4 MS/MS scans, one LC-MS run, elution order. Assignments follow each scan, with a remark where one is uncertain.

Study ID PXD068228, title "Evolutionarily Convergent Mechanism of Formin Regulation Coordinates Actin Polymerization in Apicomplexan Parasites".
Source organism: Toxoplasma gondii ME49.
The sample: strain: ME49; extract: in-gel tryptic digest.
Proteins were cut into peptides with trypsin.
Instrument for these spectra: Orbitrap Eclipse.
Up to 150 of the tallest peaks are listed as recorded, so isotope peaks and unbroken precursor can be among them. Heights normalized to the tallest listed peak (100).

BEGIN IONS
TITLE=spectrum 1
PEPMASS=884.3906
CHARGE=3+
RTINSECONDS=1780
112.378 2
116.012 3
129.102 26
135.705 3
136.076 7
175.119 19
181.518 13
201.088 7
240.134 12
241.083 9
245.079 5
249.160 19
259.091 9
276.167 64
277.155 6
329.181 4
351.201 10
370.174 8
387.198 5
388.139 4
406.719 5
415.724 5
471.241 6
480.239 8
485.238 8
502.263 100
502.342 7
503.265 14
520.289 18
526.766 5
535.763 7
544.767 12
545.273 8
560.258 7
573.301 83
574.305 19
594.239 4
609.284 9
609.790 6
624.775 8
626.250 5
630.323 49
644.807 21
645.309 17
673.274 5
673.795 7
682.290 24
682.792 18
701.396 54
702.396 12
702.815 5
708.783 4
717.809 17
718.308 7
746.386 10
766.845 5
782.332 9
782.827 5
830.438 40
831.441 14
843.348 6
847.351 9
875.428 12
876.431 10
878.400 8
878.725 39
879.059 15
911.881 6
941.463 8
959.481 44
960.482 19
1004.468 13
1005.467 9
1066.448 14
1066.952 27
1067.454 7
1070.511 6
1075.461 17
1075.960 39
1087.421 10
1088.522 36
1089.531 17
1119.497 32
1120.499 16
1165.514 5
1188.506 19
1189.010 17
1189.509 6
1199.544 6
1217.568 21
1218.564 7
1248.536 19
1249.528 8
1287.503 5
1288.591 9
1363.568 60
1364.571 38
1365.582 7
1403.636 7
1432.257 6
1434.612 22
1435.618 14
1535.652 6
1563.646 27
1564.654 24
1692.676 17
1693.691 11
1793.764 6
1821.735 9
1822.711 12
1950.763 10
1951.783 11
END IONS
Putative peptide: LYSRPEEEDEDAEEEEKAPETR 0.99
Intensity explained: 87%
Observed mass: 2650.150 Da
Explained peaks: 136.08 [Y immonium]; 175.12 [y1]; 201.09 [AE internal]; 241.08 [EE-H2O internal]; 245.08 [ED internal]; 249.16 [a2]; 259.09 [EE internal]; 276.17 [y2]; 277.16 [b2]; 329.18 [EKA internal]; 351.20 [y6(2+)]; 387.20 [y3-H2O]; 388.14 [EEE internal]; 406.72 [y7-H2O(2+)]; 415.72 [y7(2+)]; 471.24 [y8-H2O(2+)]; 480.24 [y8(2+)]; 485.24 [y4-NH3]; 502.26 [y4]; 503.27 [y4 13C]; 520.29 [b4]; 535.76 [y9-H2O(2+)]; 544.77 [y9(2+)]; 545.27 [y9(2+) 13C]; 560.26 [b9(2+)]; 573.30 [y5]; 574.31 [y5 13C]; 609.28 [y10(2+)]; 609.79 [y10(2+) 13C]; 624.78 [b10(2+)]; 644.81 [y11(2+)]; 645.31 [y11(2+) 13C]; 673.27 [b11-H2O(2+)]; 682.29 [b11(2+)]; 682.79 [b11(2+) 13C]; 701.40 [y6]; 702.40 [y6 13C]; 717.81 [b12(2+)]; 718.31 [b12(2+) 13C]; 746.39 [b6]; 766.85 [y13(2+)]; 782.33 [b13(2+)]; 782.83 [b13(2+) 13C]; 830.44 [y7]; 831.44 [y7 13C]; 875.43 [b7]; 876.43 [b7 13C]; 878.40 [p-H2O(3+)]; 878.73 [p-NH3(3+)]; 879.06 [p-NH3(3+) 13C]; 941.46 [y8-H2O]; 959.48 [y8]; 960.48 [y8 13C]; 1004.47 [b8]; 1005.47 [b8 13C]; 1066.45 [y18(2+)]; 1066.95 [b18-NH3(2+)]; 1067.45 [b18-NH3(2+) 13C]; 1070.51 [y9-H2O]; 1075.46 [b18(2+)]; 1075.96 [b18(2+) 13C]; 1088.52 [y9]; 1089.53 [y9 13C]; 1119.50 [b9]; 1120.50 [b9 13C]; 1188.51 [b20(2+)]; 1189.01 [b20(2+) 13C]; 1189.51 [b20(2+) 13C2]; 1199.54 [y10-H2O]; 1217.57 [y10]; 1218.56 [y10 13C]; 1248.54 [b10]; 1288.59 [y11]; 1363.57 [b11]; 1364.57 [b11 13C]; 1365.58 [b11 13C2]; 1403.64 [y12]; 1434.61 [b12]; 1435.62 [b12 13C]; 1535.65 [a13]; 1563.65 [b13]; 1564.65 [b13 13C]; 1692.68 [b14]; 1693.69 [b14 13C]; 1821.74 [b15]; 1950.76 [b16]; 1951.78 [b16 13C]

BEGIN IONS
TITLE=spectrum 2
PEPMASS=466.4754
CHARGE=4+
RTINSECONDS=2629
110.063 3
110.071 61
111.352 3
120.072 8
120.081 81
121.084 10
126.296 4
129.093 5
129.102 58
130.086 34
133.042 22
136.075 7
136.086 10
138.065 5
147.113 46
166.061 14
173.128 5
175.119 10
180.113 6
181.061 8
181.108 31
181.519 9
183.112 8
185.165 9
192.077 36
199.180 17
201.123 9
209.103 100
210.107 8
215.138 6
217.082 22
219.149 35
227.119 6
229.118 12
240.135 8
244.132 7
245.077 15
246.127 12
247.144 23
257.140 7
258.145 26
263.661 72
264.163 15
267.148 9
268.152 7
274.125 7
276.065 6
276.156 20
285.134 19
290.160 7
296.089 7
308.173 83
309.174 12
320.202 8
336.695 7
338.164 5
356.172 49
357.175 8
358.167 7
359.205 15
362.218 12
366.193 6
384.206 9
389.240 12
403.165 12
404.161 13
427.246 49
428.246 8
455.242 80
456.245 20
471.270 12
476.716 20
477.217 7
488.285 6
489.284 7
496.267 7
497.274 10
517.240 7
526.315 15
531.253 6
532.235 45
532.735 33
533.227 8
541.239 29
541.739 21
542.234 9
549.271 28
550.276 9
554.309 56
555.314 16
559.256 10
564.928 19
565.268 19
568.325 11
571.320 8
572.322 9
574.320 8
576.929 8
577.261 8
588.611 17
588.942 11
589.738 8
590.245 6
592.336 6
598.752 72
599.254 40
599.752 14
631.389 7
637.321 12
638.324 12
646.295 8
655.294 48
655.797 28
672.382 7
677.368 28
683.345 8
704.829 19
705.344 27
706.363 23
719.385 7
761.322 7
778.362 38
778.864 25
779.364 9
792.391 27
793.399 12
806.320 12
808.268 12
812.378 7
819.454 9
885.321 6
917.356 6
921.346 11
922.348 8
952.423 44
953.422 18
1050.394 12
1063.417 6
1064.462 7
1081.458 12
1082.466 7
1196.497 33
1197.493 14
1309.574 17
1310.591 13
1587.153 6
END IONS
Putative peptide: VAHFVLDEC[+57.0215]DKC[+57.0215]LEK 0.99
Intensity explained: 70%
Observed mass: 1861.872 Da
Explained peaks: 110.07 [H immonium]; 120.08 [F immonium]; 121.08 [F immonium 13C]; 129.10 [y1-H2O]; 130.09 [y1-NH3]; 133.04 [C(cam) immonium]; 147.11 [y1]; 181.11 [AH-CO internal]; 201.12 [LD-CO internal]; 209.10 [AH internal]; 210.11 [AH internal 13C]; 217.08 [DE-CO internal]; 219.15 [FV-CO internal]; 229.12 [LD internal]; 244.13 [DK internal]; 245.08 [DE internal]; 246.13 [C[+57.0215]L-CO internal]; 247.14 [FV internal]; 257.14 [HF-CO internal]; 258.15 [y2-H2O]; 274.13 [C[+57.0215]L internal]; 276.07 [C[+57.0215]D internal]; 276.16 [y2]; 285.13 [HF internal]; 290.16 [b3-H2O]; 308.17 [b3]; 309.17 [b3 13C]; 356.17 [AHF internal]; 357.18 [AHF internal 13C]; 384.21 [HFV internal]; 389.24 [y3]; 403.17 [C[+57.0215]LE internal]; 404.16 [C[+57.0215]DK internal]; 427.25 [a4]; 428.25 [a4 13C]; 455.24 [b4]; 456.25 [b4 13C]; 476.72 [y7(2+)]; 477.22 [y7(2+) 13C]; 526.32 [a5]; 531.25 [y4-H2O]; 541.24 [y8(2+)]; 541.74 [y8(2+) 13C]; 549.27 [y4]; 550.28 [y4 13C]; 554.31 [b5]; 555.31 [b5 13C]; 564.93 [y13(3+)]; 565.27 [y13(3+) 13C]; 588.61 [y14(3+)]; 588.94 [y14(3+) 13C]; 589.74 [y9-H2O(2+)]; 590.25 [y9-H2O(2+) 13C]; 598.75 [y9(2+)]; 599.25 [y9(2+) 13C]; 599.75 [y9(2+) 13C2]; 646.30 [y10-H2O(2+)]; 655.29 [y10(2+)]; 655.80 [y10(2+) 13C]; 677.37 [y5]; 704.83 [y11(2+)]; 778.36 [y12(2+)]; 778.86 [y12(2+) 13C]; 779.36 [y12(2+) 13C2]; 792.39 [y6]; 793.40 [y6 13C]; 952.42 [y7]; 953.42 [y7 13C]; 1081.46 [y8]; 1082.47 [y8 13C]; 1196.50 [y9]; 1197.49 [y9 13C]; 1309.57 [y10]

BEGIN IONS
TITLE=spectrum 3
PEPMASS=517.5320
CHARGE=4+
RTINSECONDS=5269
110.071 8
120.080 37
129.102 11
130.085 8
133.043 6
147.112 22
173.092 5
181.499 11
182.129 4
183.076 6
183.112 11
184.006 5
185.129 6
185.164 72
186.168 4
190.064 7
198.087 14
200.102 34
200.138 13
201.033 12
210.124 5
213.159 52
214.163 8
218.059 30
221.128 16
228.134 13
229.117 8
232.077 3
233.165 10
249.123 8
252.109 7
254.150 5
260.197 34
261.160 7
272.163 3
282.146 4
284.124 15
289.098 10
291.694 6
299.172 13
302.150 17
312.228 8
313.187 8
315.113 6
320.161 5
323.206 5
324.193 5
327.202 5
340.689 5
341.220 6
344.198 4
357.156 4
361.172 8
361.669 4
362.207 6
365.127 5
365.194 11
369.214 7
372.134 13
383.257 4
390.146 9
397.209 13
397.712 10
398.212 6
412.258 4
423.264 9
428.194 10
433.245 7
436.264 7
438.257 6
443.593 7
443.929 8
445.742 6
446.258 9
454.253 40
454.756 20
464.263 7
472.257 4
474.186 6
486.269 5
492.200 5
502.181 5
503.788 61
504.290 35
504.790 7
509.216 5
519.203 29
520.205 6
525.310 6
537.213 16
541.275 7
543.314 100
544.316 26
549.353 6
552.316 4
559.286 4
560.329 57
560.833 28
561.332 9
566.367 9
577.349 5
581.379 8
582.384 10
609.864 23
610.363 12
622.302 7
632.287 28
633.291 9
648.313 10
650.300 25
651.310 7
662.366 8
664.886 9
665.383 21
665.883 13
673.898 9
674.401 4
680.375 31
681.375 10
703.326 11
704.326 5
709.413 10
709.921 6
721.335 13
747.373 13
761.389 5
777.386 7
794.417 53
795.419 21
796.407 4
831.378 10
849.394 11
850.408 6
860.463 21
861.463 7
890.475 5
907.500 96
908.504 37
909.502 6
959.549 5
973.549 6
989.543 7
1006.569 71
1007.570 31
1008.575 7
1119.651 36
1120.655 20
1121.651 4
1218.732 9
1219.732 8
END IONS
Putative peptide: GC[+57.0215]ATFLAQVIVLNHPGEIK 0.99
Intensity explained: 83%
Observed mass: 2066.099 Da
Explained peaks: 110.07 [H immonium]; 120.08 [F immonium]; 129.10 [y1-H2O]; 130.09 [y1-NH3]; 133.04 [C(cam) immonium]; 147.11 [y1]; 173.09 [AT internal]; 185.13 [LA internal]; 185.16 [VI-CO internal]; 186.17 [VI-CO internal 13C]; 190.06 [a2]; 200.10 [AQ internal]; 200.14 [QV-CO internal]; 213.16 [VI internal]; 214.16 [VI internal 13C]; 218.06 [b2]; 221.13 [TF-CO internal]; 228.13 [QV internal]; 232.08 [C[+57.0215]A internal]; 233.17 [FL-CO internal]; 249.12 [TF internal]; 252.11 [NH internal]; 260.20 [y2]; 261.16 [FL internal]; 272.16 [y5(2+)]; 284.12 [PGE internal]; 289.10 [b3]; 299.17 [AQV internal]; 302.15 [ATF-H2O internal]; 312.23 [VIV internal]; 313.19 [LAQ internal]; 320.16 [ATF internal]; 327.20 [VLN internal]; 340.69 [y6(2+)]; 341.22 [QVI internal]; 344.20 [TFL-H2O internal]; 362.21 [TFL internal]; 365.19 [LNH internal]; 372.13 [b4-H2O]; 390.15 [b4]; 397.21 [PGEI internal]; 398.21 [PGEI internal 13C]; 412.26 [LAQV internal]; 433.25 [ATFL internal]; 445.74 [y8-NH3(2+)]; 446.26 [y4]; 454.25 [y8(2+)]; 454.76 [y8(2+) 13C]; 464.26 [VLNH internal]; 503.79 [y9(2+)]; 504.29 [y9(2+) 13C]; 504.79 [y9(2+) 13C2]; 509.22 [a5]; 519.20 [b5-H2O]; 520.21 [b5-H2O 13C]; 525.31 [y5-H2O]; 537.21 [b5]; 543.31 [y5]; 544.32 [y5 13C]; 560.33 [y10(2+)]; 560.83 [y10(2+) 13C]; 561.33 [y10(2+) 13C2]; 609.86 [y11(2+)]; 610.36 [y11(2+) 13C]; 622.30 [a6]; 632.29 [b6-H2O]; 633.29 [b6-H2O 13C]; 650.30 [b6]; 662.37 [y6-H2O]; 664.89 [y12-H2O(2+)]; 665.38 [y12-NH3(2+)]; 665.88 [y12-NH3(2+) 13C]; 673.90 [y12(2+)]; 674.40 [y12(2+) 13C]; 680.38 [y6]; 681.38 [y6 13C]; 703.33 [b7-H2O]; 704.33 [b7-H2O 13C]; 709.41 [y13(2+)]; 709.92 [y13(2+) 13C]; 721.34 [b7]; 777.39 [y7-NH3]; 794.42 [y7]; 795.42 [y7 13C]; 831.38 [b8-H2O]; 849.39 [b8]; 890.48 [y8-NH3]; 907.50 [y8]; 908.50 [y8 13C]; 909.50 [y8 13C2]; 989.54 [y9-NH3]; 1006.57 [y9]; 1007.57 [y9 13C]; 1008.58 [y9 13C2]; 1119.65 [y10]; 1120.66 [y10 13C]; 1121.65 [y10 13C2]; 1218.73 [y11]; 1219.73 [y11 13C]

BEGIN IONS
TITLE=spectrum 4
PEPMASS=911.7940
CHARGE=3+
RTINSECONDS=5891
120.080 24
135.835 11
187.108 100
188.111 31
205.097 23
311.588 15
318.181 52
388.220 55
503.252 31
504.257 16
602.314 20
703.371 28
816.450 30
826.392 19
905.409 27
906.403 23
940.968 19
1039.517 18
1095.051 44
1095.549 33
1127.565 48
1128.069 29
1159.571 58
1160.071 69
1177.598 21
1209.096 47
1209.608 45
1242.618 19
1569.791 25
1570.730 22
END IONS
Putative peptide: FGIVEGLM[+15.9949]TTVHAMTANQLTVDGPSK 0.55 or FGIVEGLMTTVHAM[+15.9949]TANQLTVDGPSK 0.35
Observed mass: 2732.360 Da
Explained peaks (best match): 120.08 [F immonium]; 205.10 [b2]; 318.18 [b3]; 388.22 [y4]; 503.25 [y5]; 504.26 [y5 13C]; 602.31 [y6]; 703.37 [y7]; 816.45 [y8]; 1569.79 [y15]